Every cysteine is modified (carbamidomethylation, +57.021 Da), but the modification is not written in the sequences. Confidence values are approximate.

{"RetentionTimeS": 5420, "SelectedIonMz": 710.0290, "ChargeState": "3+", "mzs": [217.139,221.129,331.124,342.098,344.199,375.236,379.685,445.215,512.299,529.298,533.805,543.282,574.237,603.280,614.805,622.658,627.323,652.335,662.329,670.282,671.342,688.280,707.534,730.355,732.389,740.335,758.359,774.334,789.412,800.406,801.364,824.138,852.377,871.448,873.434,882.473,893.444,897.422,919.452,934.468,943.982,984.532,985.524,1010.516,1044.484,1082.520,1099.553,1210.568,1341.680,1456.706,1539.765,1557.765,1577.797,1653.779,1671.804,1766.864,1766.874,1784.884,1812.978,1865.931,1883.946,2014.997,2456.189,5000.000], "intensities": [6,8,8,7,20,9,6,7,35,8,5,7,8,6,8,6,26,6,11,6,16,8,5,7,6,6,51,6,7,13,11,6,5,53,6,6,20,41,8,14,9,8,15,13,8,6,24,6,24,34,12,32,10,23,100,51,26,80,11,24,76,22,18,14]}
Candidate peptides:
  IMVLNTDLEDILMDHSLR	very strong, 99%
Modified residues: none; Chemical formula: C91H154N24O30S2; Calculated monoisotopic mass: 2127.0704 Da; Precursor mass error: -2.5 ppm; Intensity explained: 64%; Bonds covered: 15 of 17; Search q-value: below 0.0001; Measured neutral mass: 2127.065 Da; Order not shown by the fragments: S16-R18
Fragment annotation: 217.139 is a2 | 331.124 is int. NTD | 344.199 is b3 | 375.236 is y3 | 379.685 is y6++ | 512.299 is y4 | 614.805 is y10++ | 627.323 is y5 | 671.342 is y11++ | 758.359 is y6 | 871.448 is y7 | 882.473 is b8-H2O | 984.532 is y8 | 1082.520 is y9-NH3 | 1099.553 is y9 | 1341.680 is y11 | 1456.706 is y12 | 1539.765 is y13-H2O | 1557.765 is y13 | 1653.779 is y14-H2O | 1671.804 is y14 | 1766.874 is y15-H2O | 1784.884 is y15 | 1865.931 is y16-H2O | 1883.946 is y16 | 2014.997 is y17

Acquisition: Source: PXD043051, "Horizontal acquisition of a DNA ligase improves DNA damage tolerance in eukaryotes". The analysed material came from Adineta vaga. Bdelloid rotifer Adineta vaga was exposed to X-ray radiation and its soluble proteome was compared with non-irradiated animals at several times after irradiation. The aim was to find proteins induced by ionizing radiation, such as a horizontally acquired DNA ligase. Experimental condition: material: whole animal soluble protein extract. For digestion, trypsin was used. These spectra were measured on timsTOF Pro.